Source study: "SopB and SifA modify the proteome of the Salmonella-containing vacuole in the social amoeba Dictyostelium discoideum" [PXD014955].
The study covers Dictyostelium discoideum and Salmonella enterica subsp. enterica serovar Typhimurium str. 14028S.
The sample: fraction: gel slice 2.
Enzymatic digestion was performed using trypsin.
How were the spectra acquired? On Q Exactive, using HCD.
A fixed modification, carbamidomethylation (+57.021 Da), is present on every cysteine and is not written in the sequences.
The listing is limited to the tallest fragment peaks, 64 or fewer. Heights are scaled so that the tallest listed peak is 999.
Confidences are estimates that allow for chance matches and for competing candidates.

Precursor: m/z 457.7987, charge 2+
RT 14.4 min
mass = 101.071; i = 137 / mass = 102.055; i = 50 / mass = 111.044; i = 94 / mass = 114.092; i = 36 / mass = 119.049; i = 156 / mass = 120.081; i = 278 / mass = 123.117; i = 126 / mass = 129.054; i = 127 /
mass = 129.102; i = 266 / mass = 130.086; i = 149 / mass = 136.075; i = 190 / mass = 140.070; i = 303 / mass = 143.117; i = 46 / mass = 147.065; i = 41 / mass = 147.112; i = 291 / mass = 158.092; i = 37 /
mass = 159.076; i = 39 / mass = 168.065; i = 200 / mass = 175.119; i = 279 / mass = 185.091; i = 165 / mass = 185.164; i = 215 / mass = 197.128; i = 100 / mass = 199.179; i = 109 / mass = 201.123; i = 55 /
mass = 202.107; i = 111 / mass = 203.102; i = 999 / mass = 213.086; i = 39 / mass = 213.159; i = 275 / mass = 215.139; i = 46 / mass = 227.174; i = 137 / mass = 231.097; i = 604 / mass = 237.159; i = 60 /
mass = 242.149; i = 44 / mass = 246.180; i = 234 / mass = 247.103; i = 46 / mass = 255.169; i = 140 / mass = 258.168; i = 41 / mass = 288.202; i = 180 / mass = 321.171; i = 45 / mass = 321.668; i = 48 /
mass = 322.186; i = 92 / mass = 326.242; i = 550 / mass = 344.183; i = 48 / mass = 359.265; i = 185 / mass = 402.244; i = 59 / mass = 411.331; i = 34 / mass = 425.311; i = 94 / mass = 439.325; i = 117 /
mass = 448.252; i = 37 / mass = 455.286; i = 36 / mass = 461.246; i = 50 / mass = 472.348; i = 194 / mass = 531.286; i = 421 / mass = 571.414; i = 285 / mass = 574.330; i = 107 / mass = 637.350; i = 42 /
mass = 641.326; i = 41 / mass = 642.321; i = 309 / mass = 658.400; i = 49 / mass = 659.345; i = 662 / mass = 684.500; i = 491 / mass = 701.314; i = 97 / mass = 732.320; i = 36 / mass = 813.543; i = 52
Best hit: TELVLLVK [very high]
Modified residues: none; Chemical formula: C43H79N9O12; Calculated mass: 913.5848 Da; Backbone bonds with an ion: 7 of 7; Protein match: Paired amphipathic helix containing protein (DDB_G0281045, Q54UJ3); Organism: Dictyostelium discoideum; Order not fixed by the main ion series: none
Annotated peaks: imm. E 102.055, y1-H2O 129.102, y1-NH3 130.086, y1 147.112, a2 203.102, b2-H2O 213.086, b2 231.097, y2 246.180, LVL internal 326.242, b3 344.183, y3 359.265, VLLV internal 425.311, LVLL internal 439.325, ELVL internal 455.286, y4 472.348, y5 571.414, y6 684.500, y7 813.543